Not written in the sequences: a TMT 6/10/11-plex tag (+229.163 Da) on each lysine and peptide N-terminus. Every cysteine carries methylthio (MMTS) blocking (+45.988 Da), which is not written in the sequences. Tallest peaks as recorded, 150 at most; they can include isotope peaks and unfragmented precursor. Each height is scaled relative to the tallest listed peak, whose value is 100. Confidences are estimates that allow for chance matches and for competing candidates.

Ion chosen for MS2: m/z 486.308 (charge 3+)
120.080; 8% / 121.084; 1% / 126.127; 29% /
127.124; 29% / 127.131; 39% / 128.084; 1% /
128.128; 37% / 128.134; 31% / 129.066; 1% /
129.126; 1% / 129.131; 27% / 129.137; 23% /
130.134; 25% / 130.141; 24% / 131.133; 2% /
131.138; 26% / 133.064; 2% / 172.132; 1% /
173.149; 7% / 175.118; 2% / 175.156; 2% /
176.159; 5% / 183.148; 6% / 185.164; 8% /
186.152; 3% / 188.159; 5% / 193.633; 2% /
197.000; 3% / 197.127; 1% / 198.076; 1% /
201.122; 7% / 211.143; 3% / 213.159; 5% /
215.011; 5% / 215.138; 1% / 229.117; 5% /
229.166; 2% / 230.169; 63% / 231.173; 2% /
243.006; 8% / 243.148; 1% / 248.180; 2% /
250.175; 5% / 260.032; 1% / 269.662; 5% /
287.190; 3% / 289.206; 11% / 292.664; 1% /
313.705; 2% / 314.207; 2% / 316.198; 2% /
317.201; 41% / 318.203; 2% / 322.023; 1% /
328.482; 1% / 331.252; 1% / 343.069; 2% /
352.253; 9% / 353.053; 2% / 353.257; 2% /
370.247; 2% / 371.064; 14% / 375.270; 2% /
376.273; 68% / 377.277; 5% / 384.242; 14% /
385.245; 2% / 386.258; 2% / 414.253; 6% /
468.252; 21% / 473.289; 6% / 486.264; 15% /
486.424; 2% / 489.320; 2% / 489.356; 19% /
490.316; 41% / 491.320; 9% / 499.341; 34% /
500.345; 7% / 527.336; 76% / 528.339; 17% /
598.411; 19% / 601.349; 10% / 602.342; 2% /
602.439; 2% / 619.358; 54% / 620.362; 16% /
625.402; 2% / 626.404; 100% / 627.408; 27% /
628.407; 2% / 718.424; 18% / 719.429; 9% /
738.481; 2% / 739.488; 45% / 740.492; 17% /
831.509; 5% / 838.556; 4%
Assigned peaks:
y1 +K: 376.273
y2 +N: 490.316
y3 +E: 619.358
y4 +V: 718.424
y5 +L: 831.509
b1 +S: 317.201
b2 +P: 414.253
b3 +I: 527.336
b4 +V: 626.404
b5 +L: 739.488
b6 +V: 838.556
y2-NH3: 473.289
y3-H2O: 601.349
a1: 289.206
a2: 386.258
a3: 499.341
a4: 598.411
int PI-CO: 183.148
int IV-CO: 185.164
int VE-CO: 201.122
int PI: 211.143
int IV: 213.159
int VE: 229.117
cleaved tag: 230.169
reporter: 126.127
reporter: 127.124
reporter: 127.131
reporter: 128.128
reporter: 128.134
reporter: 129.126
reporter: 129.131
reporter: 129.137
reporter: 130.134
reporter: 130.141
reporter: 131.133
reporter: 131.138
cleaved tag M+1: 231.173
b1 M+1: 318.203
y1 M+1: 377.277
y2 M+1: 491.320
a3 M+1: 500.345
b3 M+1: 528.339
y3 M+1: 620.362
b4 M+1: 627.408
b4 M+2: 628.407
y4 M+1: 719.429
b5 M+1: 740.492
Top hit: SPIVLVENK
Reliability: almost certain, 99%
Modifications: only the fixed ones; Formula: C61[13C]8H119N13[15N]2O18; Bond coverage: 8 of 8; Observed mass: 1455.902 Da; Residues whose order the peaks leave open: none

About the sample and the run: Species in the dataset: Mus musculus and Rattus norvegicus. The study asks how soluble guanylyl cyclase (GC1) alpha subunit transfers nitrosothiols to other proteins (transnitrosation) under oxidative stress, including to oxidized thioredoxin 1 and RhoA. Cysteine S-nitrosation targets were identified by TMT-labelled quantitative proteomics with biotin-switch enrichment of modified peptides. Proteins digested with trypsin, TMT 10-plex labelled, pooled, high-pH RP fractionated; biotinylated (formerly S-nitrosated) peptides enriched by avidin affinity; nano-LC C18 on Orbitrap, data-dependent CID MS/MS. Digestion of the proteins employed trypsin. Mass spectrometer used: Q Exactive HF.